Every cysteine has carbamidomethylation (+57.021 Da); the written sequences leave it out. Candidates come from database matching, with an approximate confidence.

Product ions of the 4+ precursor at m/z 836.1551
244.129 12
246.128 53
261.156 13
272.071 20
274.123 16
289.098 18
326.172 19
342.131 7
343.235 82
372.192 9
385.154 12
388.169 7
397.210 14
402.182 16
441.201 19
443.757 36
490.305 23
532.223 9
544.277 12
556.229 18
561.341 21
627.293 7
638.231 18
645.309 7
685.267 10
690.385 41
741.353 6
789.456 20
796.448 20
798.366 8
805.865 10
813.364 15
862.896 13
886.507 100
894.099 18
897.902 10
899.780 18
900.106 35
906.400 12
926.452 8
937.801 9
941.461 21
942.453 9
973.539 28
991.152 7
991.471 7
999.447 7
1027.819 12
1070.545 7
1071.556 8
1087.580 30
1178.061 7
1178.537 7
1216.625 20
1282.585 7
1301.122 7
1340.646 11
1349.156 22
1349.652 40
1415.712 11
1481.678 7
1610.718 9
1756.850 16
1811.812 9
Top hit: GSVQCLPDLDDEKKPEDAQENSPVEAFPVK 0.99
Monoisotopic mass: 3340.5769 Da | Error: +4.3 ppm | Intensity explained: 70% | Bond coverage: 16 of 29 | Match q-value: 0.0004 | Neutral mass: 3340.591 Da | Order taken from the database: G1-V3, P7-D11, E12-K14, P15-D17, A18-Q19, P28-K30
What each peak is: b3 = 244.129; internal-CL-CO = 246.128; internal-CL = 274.123; internal-QC = 289.098; internal-LPD = 326.172; internal-PED = 342.131; y3 = 343.235; b4 = 372.192; internal-VQC = 388.169; internal-PVEA = 397.210; internal-QCL = 402.182; internal-PDLD = 441.201; y8++ = 443.757; y4 = 490.305; b5 = 532.223; internal-PVEAF = 544.277; internal-PDLDD = 556.229; y5 = 561.341; b6-H2O = 627.293; b6 = 645.309; internal-PDLDDE = 685.267; y6 = 690.385; y7 = 789.456; y8 = 886.507; y24+++ = 899.780; y9 = 973.539; y10-NH3 = 1070.545; y19++ = 1071.556; y10 = 1087.580; y21-NH3++ = 1178.061; y11 = 1216.625; y24-NH3++ = 1340.646; y24++ = 1349.156; y24++ 13C = 1349.652; y13 = 1415.712; y16 = 1756.850

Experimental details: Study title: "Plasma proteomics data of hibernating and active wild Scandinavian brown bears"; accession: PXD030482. The sample comes from Ursus arctos arctos. EDTA plasma denatured with deoxycholate, reduced, alkylated, 50K MWCO filtration, permeate trypsin digested, StageTip desalted; nanoLC (C18, 60 min gradient) Q Exactive HF, data-dependent top-20 HCD, positive mode. Sample details: material: blood plasma (EDTA); extract: 50K MWCO filter permeate. Enzyme: trypsin. The spectra come from Q Exactive HF, and fragmentation was by HCD.